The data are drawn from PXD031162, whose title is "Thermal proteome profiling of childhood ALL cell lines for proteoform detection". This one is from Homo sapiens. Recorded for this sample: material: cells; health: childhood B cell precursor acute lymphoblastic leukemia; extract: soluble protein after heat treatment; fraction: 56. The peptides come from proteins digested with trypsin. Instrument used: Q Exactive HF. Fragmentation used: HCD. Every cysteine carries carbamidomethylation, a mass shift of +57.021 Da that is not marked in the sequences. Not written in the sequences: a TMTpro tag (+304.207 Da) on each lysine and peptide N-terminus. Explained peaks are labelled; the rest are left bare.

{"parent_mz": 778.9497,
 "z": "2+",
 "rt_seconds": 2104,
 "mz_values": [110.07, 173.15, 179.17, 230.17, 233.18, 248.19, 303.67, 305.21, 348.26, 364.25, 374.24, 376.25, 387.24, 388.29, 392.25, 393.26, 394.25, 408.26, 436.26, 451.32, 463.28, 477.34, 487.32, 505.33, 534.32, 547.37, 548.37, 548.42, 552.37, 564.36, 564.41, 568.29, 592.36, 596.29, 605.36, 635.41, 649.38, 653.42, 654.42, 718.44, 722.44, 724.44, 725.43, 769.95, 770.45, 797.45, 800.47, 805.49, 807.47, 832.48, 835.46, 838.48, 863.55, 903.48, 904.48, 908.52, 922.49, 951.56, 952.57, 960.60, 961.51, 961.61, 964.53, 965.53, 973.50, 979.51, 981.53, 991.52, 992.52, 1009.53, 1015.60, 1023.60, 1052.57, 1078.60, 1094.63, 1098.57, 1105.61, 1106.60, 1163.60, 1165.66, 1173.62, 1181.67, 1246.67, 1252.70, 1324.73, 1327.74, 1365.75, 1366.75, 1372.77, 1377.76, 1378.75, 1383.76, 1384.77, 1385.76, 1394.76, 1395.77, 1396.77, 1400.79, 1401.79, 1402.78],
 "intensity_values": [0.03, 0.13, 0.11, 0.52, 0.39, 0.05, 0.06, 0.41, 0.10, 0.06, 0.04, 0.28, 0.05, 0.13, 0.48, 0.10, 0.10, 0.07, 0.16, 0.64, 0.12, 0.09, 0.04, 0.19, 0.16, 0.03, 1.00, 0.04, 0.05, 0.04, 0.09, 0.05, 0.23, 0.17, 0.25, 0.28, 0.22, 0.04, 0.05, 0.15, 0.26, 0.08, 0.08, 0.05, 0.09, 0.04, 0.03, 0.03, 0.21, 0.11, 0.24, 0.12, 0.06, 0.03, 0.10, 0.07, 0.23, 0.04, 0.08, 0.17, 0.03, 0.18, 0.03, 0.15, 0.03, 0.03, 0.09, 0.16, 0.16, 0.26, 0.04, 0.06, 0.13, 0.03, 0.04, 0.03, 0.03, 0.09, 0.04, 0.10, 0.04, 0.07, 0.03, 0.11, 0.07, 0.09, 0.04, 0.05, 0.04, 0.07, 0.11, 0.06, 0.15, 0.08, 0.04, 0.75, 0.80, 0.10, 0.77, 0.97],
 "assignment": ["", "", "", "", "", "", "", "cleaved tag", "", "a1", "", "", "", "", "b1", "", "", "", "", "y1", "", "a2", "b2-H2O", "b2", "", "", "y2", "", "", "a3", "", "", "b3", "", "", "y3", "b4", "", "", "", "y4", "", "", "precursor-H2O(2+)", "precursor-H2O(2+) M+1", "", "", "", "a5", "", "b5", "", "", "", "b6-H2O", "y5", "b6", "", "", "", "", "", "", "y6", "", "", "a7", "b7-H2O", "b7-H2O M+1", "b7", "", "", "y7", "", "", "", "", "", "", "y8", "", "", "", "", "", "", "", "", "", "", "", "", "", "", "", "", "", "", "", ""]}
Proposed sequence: SLSGWSSPK
ID confidence: 99%
Precursor mass error: -0.4 ppm
Cleavages seen: 8 of 8
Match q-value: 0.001
Source protein: Aconitate hydratase, mitochondrial (ACO2, Q99798)
Taxon: Homo sapiens
Precursor neutral mass: 1555.885 Da
Specificity: one end was not made by the enzyme
Order not fixed by the main ion series: none